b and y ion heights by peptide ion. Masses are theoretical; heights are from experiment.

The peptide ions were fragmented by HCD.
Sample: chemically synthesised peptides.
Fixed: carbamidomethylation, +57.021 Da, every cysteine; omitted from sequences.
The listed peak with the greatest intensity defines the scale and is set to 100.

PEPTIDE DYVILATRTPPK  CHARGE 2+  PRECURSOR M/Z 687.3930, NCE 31
147.11	5	y1
244.17	7	y2
279.10	91	b2
341.22	34	y3
378.17	91	b3
442.27	17	y4
442.27	17	y8++
466.76	1	b8++
491.25	26	b4
498.81	22	y9++
517.29	1	b9++
548.35	16	y10++
598.37	8	y5
604.33	6	b5
629.88	5	y11++
675.37	1	b6
699.41	28	y6
770.45	72	y7
883.54	100	y8
932.52	11	b8
996.62	64	y9
1033.57	26	b9
1095.69	13	y10

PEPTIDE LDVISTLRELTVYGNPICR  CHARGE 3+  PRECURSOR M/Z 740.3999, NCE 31
175.12	6	y1
229.12	32	b2
273.15	11	y4++
328.19	44	b3
330.17	2	y5++
440.21	6	y7++
441.27	6	b4
448.23	2	y3
514.29	5	b9++
545.29	39	y4
621.36	6	b11++
659.33	16	y5
661.33	1	y11++
716.35	63	y6
739.38	7	y12++
795.92	6	y13++
846.45	19	y14++
879.41	62	y7
889.96	100	y15++
898.54	2	b8
946.51	52	y16++
978.48	14	y8
996.04	26	y17++
1027.58	9	b9
1053.55	14	y18++
1079.53	12	y9
1140.66	7	b10
1241.71	10	b11
1340.78	14	b12
1503.84	2	b13

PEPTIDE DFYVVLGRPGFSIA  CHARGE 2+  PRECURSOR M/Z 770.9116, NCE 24
203.14	5	y2
263.10	17	b2
290.17	4	y3
426.17	62	b3
437.24	1	y4
508.80	2	y10++
525.23	63	b4
558.33	1	y11++
591.31	71	y6
624.30	50	b5
626.33	2	b11++
639.86	4	y12++
669.85	3	b12++
726.39	2	b13++
737.39	23	b6
747.41	11	y7
794.41	4	b7
804.44	100	y8
917.52	54	y9
950.51	65	b8
1016.59	50	y10
1047.56	1	b9
1104.58	1	b10
1115.66	14	y11
1251.65	6	b11
1278.72	2	y12
1338.68	4	b12

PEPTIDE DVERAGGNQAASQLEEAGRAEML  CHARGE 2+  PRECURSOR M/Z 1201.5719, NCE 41
215.10	61	b2
263.14	23	y2
344.15	34	b3
500.25	90	b4
619.32	27	y5
676.34	26	y6
747.38	100	y7
799.37	29	b8
876.42	48	y8
927.43	41	b9
970.46	62	b19++
998.47	47	b10
1030.00	47	y20++
1069.50	45	b11
1070.50	54	b21++
1136.02	30	b22++
1144.06	87	y22++

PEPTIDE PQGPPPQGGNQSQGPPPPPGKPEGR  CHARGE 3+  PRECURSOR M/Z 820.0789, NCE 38
175.12	4	y1
226.12	33	b2
232.14	17	y2
283.14	31	b3
370.71	14	y7++
380.19	9	b4
419.23	43	y8++
458.24	33	y4
467.76	30	y9++
477.25	14	b5
516.29	29	y10++
564.81	22	y11++
643.35	6	y6
702.36	12	b7
740.40	39	y7
759.38	9	b8
837.46	68	y8
934.51	100	y9
991.50	12	y20++
1031.56	82	y10
1040.02	20	y21++
1058.50	4	b11
1088.55	6	y22++
1117.06	4	y23++
1128.62	27	y11
1145.53	5	b12
1185.64	25	y12
1330.61	10	b14
1400.73	4	y14

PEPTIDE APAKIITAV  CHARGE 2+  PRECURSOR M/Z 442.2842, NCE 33
118.09	100	y1
169.10	38	b2
189.12	93	y2
240.13	11	b3
290.17	12	y3
348.23	32	b7++
368.23	27	b4
406.77	56	y8++
481.31	38	b5
594.40	29	b6
644.43	13	y6
695.45	49	b7
715.47	30	y7
766.48	31	b8
812.52	8	y8

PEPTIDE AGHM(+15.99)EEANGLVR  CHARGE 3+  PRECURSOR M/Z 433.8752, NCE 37
129.07	15	b2
175.12	100	y1
207.08	5	b4++
266.12	23	b3
274.19	43	y2
387.27	6	y3
413.16	7	b4
444.29	54	y4
542.20	8	b5
558.34	25	y5
629.37	9	y6

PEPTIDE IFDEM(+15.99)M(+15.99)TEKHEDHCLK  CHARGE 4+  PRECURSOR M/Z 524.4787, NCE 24
147.11	3	y1
261.16	12	b2
469.71	1	y7++
530.90	3	y12+++
557.29	2	y4
573.91	6	y13+++
598.28	3	y9++
612.25	91	y14+++
648.80	3	y10++
661.27	100	y15+++
795.84	3	y12++
801.36	2	y6
860.36	2	y13++
917.87	2	y14++

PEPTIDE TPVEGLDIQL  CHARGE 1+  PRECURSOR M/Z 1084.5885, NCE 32
132.10	1	y1
199.11	11	b2
260.16	11	y2
298.18	22	b3
373.24	2	y3
427.22	30	b4
484.24	22	b5
488.27	1	y4
597.32	19	b6
658.38	1	y6
712.35	100	b7
787.42	2	y7
825.44	20	b8
953.49	8	b9
983.54	2	y9

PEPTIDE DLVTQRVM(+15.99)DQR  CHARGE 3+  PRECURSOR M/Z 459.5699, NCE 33
175.12	13	y1
229.12	34	b2
303.18	100	y2
328.19	2	b3
410.71	2	y6++
418.20	2	y3
429.23	1	b4
474.74	9	y7++
525.26	49	y8++
574.80	45	y9++
631.34	1	y10++
664.31	2	y5

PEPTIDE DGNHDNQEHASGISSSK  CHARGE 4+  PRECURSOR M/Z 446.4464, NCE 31
147.11	29	y1
204.61	17	y4++
234.14	37	y2
321.18	36	y3
408.21	100	y4
524.20	27	b9++
556.58	5	y16+++
559.72	21	b10++
603.23	17	b11++
631.74	71	b12++
665.35	4	y7
736.38	4	y8
910.33	6	b8

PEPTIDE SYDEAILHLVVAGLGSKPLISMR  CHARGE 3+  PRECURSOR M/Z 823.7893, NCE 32
175.12	10	y1
251.10	14	b2
306.16	1	y2
358.71	6	y6++
366.13	20	b3
393.19	8	y3
422.76	4	y7++
465.22	2	b8++
494.78	6	y9++
495.17	8	b4
506.28	4	y4
551.33	4	y10++
566.21	19	b5
571.30	3	b10++
579.84	9	y11++
615.36	11	y12++
619.36	3	y5
620.83	2	b11++
664.89	8	y13++
679.29	9	b6
714.42	12	y14++
716.41	100	y6
770.97	19	y15++
839.50	40	y16++
844.51	9	y7
896.04	33	y17++
929.44	11	b8
931.54	9	y8
952.58	14	y18++
988.10	12	y19++
988.56	43	y9
1042.52	14	b9
1052.62	6	y20++
1101.64	9	y10
1110.13	16	y21++
1141.59	15	b10
1158.67	22	y11
1229.70	19	y12
1240.66	9	b11
1311.69	6	b12
1328.77	15	y13
1368.72	11	b13
1427.84	11	y14
1481.80	4	b14
1538.82	3	b15
1540.92	6	y15
1625.85	3	b16

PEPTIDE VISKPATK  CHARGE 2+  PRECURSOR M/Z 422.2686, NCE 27
147.11	6	y1
213.16	18	b2
248.16	2	y2
300.19	1	b3
316.19	6	y6++
372.73	19	y7++
416.25	28	y4
544.35	5	y5
631.38	100	y6
697.42	1	b7
744.46	16	y7